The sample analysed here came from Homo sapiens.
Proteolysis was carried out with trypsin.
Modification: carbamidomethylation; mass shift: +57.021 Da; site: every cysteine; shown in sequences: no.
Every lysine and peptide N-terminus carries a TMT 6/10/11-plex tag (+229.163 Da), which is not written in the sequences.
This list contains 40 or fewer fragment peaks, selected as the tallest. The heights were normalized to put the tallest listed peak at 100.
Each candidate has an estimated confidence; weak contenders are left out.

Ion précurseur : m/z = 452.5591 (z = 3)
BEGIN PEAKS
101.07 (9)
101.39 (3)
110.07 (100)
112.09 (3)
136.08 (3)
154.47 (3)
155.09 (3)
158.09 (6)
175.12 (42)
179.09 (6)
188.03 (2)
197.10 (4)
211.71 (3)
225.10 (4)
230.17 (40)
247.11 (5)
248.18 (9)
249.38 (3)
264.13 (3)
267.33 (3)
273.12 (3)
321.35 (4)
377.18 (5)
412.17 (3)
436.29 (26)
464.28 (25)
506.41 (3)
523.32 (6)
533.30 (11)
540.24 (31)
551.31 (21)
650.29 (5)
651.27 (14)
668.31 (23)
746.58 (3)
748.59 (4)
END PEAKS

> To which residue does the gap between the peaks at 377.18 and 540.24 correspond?
The match is tyrosine (Y): gap 163.06, residue mass 163.06.

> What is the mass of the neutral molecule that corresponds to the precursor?
The value is 1354.655 Da, the product of (m/z − 1.00728) and 3.

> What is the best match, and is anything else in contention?
PHSHQYSDR
Certainty: 0.99
Other contenders: -

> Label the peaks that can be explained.
immonium Q 101.07, immonium H 110.07, immonium R-NH3 112.09, immonium Y 136.08, y1-NH3 158.09, y1 175.12, HS-CO internal 197.10, HS internal 225.10, cleaved tag 230.17, y2-NH3 273.12, y3 377.18, a2 436.29, b2 464.28, a3 523.32, b3-H2O 533.30, y4 540.24, b3 551.31, y5-H2O 650.29, y5-NH3 651.27

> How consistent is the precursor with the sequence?
We calculate m/z 452.5600, so the error is -1.9 ppm.

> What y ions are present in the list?
y1, y3 and y4.

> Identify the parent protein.
Dual specificity tyrosine-phosphorylation-regulated kinase 1A (DYRK1A, Q13627), residues 35 to 43.